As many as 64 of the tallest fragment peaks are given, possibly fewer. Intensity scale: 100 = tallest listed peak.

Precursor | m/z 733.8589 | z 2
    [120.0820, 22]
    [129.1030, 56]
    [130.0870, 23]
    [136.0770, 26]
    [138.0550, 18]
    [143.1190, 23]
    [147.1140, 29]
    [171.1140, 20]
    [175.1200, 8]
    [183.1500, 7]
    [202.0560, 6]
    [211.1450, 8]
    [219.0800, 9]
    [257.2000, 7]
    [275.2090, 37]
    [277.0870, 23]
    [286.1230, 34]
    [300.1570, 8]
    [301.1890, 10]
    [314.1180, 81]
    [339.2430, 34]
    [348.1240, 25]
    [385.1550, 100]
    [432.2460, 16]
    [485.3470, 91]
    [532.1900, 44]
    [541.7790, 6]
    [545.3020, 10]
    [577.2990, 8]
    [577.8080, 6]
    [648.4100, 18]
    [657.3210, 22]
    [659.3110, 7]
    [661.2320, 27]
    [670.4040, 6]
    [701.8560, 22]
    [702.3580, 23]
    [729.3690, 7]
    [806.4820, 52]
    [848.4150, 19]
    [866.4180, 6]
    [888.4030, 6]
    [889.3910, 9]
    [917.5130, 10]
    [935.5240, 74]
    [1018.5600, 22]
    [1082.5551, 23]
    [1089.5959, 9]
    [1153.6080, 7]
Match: C(+39.99)GIAM(+15.99)EASYPIKK
Conf.: 70%
Alternatives: anything else (prob. 30%)
Observed mass: 1465.703 Da
Peaks accounted for: 129.10 y1-H2O, 130.09 y1-NH3, 136.08 immonium Y, 143.12 internal-GI-CO, 147.11 y1, 171.11 internal-GI, 183.15 internal-PI-CO, 211.15 internal-PI, 219.08 internal-AM(+15.99), 257.20 y2-H2O, 275.21 y2, 277.09 internal-M(+15.99)E, 286.12 a3, 314.12 b3, 339.24 internal-PIK, 348.12 internal-AM(+15.99)E, 385.16 b4, 485.35 y4, 532.19 b5, 541.78 y9++, 545.30 y10-CH4SO++, 577.30 y10++, 648.41 y5, 661.23 b6, 701.86 precursor-CH4SO++, 702.36 precursor-CH4SO++ iso1, 806.48 y7, 917.51 y8-H2O, 935.52 y8, 1018.56 y9-CH4SO, 1082.56 y9, 1089.60 y10-CH4SO, 1153.61 y10

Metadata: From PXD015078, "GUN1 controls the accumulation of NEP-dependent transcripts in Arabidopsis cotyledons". Biological source: Arabidopsis thaliana. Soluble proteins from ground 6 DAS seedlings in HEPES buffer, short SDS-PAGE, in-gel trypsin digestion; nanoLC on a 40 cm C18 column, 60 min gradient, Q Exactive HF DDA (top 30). Digest: trypsin.